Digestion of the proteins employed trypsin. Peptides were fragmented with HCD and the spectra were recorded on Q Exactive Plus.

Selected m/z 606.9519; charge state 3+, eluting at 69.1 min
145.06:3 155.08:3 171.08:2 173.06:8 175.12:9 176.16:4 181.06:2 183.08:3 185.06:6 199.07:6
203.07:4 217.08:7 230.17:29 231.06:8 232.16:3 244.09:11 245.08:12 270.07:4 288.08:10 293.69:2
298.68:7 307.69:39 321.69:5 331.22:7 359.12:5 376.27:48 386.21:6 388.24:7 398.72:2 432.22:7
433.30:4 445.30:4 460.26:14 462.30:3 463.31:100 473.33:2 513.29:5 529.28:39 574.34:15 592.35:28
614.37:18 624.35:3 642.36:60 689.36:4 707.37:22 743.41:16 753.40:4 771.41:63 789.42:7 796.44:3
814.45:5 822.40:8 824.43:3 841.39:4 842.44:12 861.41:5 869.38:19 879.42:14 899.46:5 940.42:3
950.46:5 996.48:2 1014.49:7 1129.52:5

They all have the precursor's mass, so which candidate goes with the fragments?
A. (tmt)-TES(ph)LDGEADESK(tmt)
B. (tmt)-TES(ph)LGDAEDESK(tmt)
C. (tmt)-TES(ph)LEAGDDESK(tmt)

It's C: (tmt)-TES(ph)LEAGDDESK(tmt). Totals of matched b and y ions: 7 for A, 7 for B and 12 for C.

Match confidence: high, 99%
Fragment annotation:
463.31	y2
771.41	b5-H3PO4
642.36	b4-H3PO4
376.27	y1
529.28	b3-H3PO4
230.17	whole tag
592.35	y3
707.37	y4
869.38	b5
574.34	y3-H2O
879.42	y6
460.26	b2
842.44	b6-H3PO4
245.08	internal-DE
244.09	internal-AGD
288.08	internal-GDD
173.06	internal-GD
822.40	y5
231.06	internal-DD
217.08	internal-ES
1014.49	b8-H3PO4
331.22	b1
199.07	internal-ES-H2O
899.46	b7-H3PO4
359.12	internal-AGDD
861.41	y6-H2O
1129.52	b9-H3PO4
950.46	y7
841.39	a5
203.07	internal-DD-CO
689.36	y4-H2O
445.30	y2-H2O
145.06	internal-GD-CO
940.42	b6
232.16	y2(2+)